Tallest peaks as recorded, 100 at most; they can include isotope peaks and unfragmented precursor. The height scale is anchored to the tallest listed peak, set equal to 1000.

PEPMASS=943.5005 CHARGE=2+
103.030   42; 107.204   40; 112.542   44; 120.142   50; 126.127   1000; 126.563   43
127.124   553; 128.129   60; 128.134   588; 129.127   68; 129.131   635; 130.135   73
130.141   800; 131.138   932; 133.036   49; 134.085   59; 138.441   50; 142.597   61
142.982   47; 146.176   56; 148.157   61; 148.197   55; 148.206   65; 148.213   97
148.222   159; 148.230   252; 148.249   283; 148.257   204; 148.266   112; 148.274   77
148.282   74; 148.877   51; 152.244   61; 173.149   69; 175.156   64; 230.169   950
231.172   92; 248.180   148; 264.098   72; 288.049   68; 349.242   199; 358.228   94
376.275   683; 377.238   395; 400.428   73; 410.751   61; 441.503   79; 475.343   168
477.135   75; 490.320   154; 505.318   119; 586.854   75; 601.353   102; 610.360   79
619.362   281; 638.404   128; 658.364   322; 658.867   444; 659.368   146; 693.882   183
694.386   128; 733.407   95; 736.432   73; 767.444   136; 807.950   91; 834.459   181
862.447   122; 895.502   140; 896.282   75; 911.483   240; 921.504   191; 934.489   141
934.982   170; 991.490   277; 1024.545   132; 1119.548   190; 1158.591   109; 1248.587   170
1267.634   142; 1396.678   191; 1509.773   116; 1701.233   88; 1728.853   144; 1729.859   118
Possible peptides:
  [TMT6plex]-FIENEEQEYVK[TMT6plex] | very high
Formula: C80[13C]8H134N16[15N]2O27; Precursor error: -0.6 ppm; Backbone bonds with an ion: 10 of 10; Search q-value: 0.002; Measured neutral mass: 1884.986 Da; Order not shown by the fragments: none
Fragment ions: y1 = 376.28, y2 = 475.34, y3 = 638.40, y4 = 767.44, y5 = 895.50, y6 = 1024.55, y8 = 1267.63, y9 = 1396.68, y10 = 1509.77, b1 = 377.24, b2 = 490.32, b3 = 619.36, b4 = 733.41, b5 = 862.45, b6 = 991.49, b7 = 1119.55, b8 = 1248.59, b3-18 = 601.35, a1 = 349.24, precursor-18^2 = 934.49, intact tag = 230.17, reporter = 126.13, reporter = 127.12, reporter = 128.13, reporter = 128.13, reporter = 129.13, reporter = 129.13, reporter = 130.14, reporter = 130.14, reporter = 131.14, intact tag 13C = 231.17

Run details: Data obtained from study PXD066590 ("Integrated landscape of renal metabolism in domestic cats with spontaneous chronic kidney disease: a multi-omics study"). Species: Felis catus. Recorded for this sample: material: kidney cortex. The peptides come from proteins digested with trypsin. The instrument was Orbitrap Fusion Lumos.